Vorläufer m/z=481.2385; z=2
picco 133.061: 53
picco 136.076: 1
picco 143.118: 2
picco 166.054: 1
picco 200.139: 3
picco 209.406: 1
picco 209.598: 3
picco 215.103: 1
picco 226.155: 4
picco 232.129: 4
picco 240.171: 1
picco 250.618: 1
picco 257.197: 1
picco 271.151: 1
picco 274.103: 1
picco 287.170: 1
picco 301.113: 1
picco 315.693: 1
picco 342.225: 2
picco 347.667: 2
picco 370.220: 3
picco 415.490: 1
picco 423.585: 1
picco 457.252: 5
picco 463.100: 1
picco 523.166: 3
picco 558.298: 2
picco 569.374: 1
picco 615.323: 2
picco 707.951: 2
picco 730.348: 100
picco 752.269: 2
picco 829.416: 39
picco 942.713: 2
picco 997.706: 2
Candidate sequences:
#1 RNVSTGDVN [0.99]
Mods: none; Molecular formula: C37H64N14O16; Precursor error: -0.0 ppm; Explained intensity: 84%; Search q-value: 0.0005; From protein: Keratin, type I cytoskeletal 10 (KRT10, P13645); Protein's organism: Homo sapiens; Observed mass: 960.462 Da; Order not shown by the fragments: R1-N2
Peaks accounted for:
133.061 → y1
232.129 → y2
271.151 → b2
370.220 → b3
457.252 → b4
558.298 → b5
615.323 → b6
730.348 → b7
829.416 → b8
215.103 → y2-NH3
342.225 → a3
274.103 → internal-TGD

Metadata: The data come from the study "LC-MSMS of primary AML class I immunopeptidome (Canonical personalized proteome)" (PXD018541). Sample organism: Homo sapiens. The sample: material: leukemic blasts; clinical group: acute myeloid leukemia; extract: MHC class I peptides. A protease was not used on the sample before the peptides were measured. The instrument used was Q Exactive HF.